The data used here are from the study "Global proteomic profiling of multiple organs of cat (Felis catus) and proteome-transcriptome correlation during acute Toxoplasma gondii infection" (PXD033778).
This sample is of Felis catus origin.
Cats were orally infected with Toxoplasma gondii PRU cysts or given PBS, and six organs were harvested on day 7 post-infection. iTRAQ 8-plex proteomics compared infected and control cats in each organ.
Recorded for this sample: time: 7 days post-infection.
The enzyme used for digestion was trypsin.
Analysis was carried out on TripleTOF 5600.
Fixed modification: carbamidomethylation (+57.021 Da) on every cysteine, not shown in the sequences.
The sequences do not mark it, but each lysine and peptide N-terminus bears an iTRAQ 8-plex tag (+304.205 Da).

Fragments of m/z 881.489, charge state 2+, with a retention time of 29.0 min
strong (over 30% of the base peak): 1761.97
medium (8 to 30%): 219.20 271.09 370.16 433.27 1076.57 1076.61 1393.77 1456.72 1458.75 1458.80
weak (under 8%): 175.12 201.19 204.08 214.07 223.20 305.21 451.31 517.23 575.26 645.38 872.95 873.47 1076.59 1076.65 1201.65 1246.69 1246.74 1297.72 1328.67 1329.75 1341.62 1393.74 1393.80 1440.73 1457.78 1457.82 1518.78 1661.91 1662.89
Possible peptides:
* QQIQSIQQSIER [fairly confident, 90%]
Modifications: only the fixed ones
Formula: C67[13C]7H128N23[15N]O25
Monoisotopic mass: 1760.9688 Da
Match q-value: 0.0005
From protein: NHP2-like protein 1 (SNU13, A0ABI7ZC32)
Residues: 118-129
Taxon: Felis catus
Observed mass: 1760.963 Da
Residues the ladder does not order: I3-S5, I6-I10
Assigned peaks: 1761.97 precursor; 433.27 b1; 1458.80 b10; 873.47 y7; 1201.65 y10; 305.21 tag ion; 175.12 y1